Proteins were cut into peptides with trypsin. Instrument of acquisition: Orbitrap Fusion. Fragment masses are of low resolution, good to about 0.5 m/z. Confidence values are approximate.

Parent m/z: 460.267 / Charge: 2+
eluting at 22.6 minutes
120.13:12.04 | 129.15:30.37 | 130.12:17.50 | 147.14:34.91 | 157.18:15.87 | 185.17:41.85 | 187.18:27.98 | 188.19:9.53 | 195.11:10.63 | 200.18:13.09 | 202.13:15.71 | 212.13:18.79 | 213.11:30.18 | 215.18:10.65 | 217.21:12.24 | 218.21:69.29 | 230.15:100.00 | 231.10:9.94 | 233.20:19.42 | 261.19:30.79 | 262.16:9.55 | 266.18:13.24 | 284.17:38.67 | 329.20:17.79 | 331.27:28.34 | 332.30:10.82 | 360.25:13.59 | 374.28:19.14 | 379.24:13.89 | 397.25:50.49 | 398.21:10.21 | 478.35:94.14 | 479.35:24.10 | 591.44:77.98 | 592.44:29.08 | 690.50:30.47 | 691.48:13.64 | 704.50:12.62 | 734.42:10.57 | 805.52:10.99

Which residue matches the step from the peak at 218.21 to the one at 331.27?
Gap of 113.06 observed, consistent with residue mass 113.08 for leucine or isoleucine (L/I).

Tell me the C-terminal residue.
Lysine (K).

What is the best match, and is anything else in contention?
DNVIFIAK
Match probability: 0.99

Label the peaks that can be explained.
| m/z | ion |
|---|---|
| 120.13 | immonium F |
| 129.15 | y1-H2O |
| 147.14 | y1 |
| 200.18 | y2-H2O |
| 202.13 | a2 |
| 212.13 | b2-H2O |
| 213.11 | b2-NH3 |
| 218.21 | y2 |
| 230.15 | b2 |
| 329.20 | b3 |
| 331.27 | y3 |
| 478.35 | y4 |
| 479.35 | y4 M+1 |
| 591.44 | y5 |
| 592.44 | y5 M+1 |
| 690.50 | y6 |
| 691.48 | y6 M+1 |

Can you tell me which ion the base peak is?
The ion observed at m/z 230.15 is b2. It represents the first 2 residues (DN), charge 1+.

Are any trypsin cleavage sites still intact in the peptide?
No missed sites.